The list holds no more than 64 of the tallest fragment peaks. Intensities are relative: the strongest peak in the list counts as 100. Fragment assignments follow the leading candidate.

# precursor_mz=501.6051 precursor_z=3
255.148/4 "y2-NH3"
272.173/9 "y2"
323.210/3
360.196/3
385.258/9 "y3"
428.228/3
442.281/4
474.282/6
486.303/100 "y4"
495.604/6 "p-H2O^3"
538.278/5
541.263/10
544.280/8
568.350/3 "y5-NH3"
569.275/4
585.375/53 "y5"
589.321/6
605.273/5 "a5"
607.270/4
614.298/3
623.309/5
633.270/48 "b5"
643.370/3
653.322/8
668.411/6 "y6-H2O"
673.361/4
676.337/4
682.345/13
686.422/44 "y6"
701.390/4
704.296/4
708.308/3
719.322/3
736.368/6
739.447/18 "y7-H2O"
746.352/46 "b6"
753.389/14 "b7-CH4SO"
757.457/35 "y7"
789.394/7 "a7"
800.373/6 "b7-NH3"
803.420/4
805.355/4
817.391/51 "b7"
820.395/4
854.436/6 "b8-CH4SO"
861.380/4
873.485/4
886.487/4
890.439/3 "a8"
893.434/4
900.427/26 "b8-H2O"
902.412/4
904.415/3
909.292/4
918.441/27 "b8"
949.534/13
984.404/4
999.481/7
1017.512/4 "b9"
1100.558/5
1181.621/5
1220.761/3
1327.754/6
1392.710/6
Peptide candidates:
* AM(ox)REELATVTIPR, probability 0.99
Share of listed intensity explained: 72% | Bond coverage: 7 of 12 | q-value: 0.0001 | Neutral mass: 1501.793 Da | Residues whose order the peaks leave open: A1-E5, P12-R13

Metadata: Organism: Phytophthora nicotianae. The study asks which membrane proteins of Phytophthora parasitica zoospores could mediate environmental sensing, and whether they are polarized between flagella and cell body. Flagella and cell bodies were separated by vortexing, enriched for membrane proteins, gel-fractionated into bands and analysed by label-free LC-MS/MS in four biological replicates per fraction. Sample details: material: zoospore flagella membrane fraction; time: zoospore stage; medium: V8 liquid medium, then 2% water agar for 7 days, zoospores released in water; extract: membrane-enriched (Mem-PER), SDS-PAGE gel band in-gel tryptic digest. Digest: trypsin. The peptides were measured on timsTOF Pro.